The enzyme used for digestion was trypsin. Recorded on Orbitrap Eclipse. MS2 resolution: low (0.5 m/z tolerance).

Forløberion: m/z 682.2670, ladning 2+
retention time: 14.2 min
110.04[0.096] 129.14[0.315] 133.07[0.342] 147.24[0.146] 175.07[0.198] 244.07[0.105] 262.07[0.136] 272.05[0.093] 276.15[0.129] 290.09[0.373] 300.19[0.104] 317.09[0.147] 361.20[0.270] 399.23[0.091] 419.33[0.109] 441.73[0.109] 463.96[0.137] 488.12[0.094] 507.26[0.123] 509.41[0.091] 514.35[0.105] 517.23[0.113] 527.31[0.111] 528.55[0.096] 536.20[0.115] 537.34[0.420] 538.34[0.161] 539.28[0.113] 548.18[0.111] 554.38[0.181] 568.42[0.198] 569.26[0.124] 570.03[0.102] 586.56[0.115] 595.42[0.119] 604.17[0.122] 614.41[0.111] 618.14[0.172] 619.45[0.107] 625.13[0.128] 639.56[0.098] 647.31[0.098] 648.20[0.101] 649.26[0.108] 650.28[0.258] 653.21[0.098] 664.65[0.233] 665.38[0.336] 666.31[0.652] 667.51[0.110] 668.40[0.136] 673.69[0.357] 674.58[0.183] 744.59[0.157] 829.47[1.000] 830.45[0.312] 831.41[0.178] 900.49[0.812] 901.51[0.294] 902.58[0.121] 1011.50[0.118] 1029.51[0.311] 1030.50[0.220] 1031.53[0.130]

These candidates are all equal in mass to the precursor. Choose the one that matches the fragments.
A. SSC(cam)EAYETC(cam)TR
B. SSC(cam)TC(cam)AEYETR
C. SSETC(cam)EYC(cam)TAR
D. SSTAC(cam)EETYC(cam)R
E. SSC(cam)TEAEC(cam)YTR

A - SSC(cam)EAYETC(cam)TR. Ion types: b and y; matched: 9 for A, 6 for B, 3 for C, 6 for D and 4 for E.

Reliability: 99%
Fragment annotation: 276.15 (y2+) | 537.34 (y4+) | 666.31 (y5+) | 829.47 (y6+) | 900.49 (y7+) | 1029.51 (y8+) | 595.42 (y9++) | 1011.50 (y8-H2O+) | 317.09 (b3-H2O+) | 517.23 (b5-H2O+) | 147.24 (a2+) | 175.07 (b2+ or y1+) | 673.69 (prec-H2O++) | 538.34 (y4+ isotope) | 667.51 (y5+ isotope) | 830.45 (y6+ isotope) | 901.51 (y7+ isotope) | 1030.50 (y8+ isotope)